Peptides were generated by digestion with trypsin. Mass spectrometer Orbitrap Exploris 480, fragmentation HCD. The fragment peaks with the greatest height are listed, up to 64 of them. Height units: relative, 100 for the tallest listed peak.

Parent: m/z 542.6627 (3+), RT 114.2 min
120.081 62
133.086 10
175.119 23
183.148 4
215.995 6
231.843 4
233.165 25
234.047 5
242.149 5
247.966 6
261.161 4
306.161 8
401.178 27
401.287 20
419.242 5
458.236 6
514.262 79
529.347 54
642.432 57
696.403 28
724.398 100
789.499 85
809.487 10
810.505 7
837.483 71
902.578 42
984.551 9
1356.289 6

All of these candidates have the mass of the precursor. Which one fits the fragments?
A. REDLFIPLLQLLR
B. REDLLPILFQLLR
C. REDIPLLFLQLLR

REDIPLLFLQLLR, option C. Matched ions (b and y): 7 for A, 10 for B and 13 for C.

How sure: very high, 99%
Explained peaks: 175.119 (y1) | 401.287 (y3) | 529.347 (y4) | 642.432 (y5) | 789.499 (y6) | 902.578 (y7) | 401.178 (b3) | 514.262 (b4) | 306.161 (b5^2) | 724.398 (b6) | 837.483 (b7) | 419.242 (b7^2) | 984.551 (b8) | 696.403 (a6) | 809.487 (a7) | 233.165 (internal LF-CO) | 242.149 (internal LQ) | 261.161 (internal LF) | 120.081 (imm F)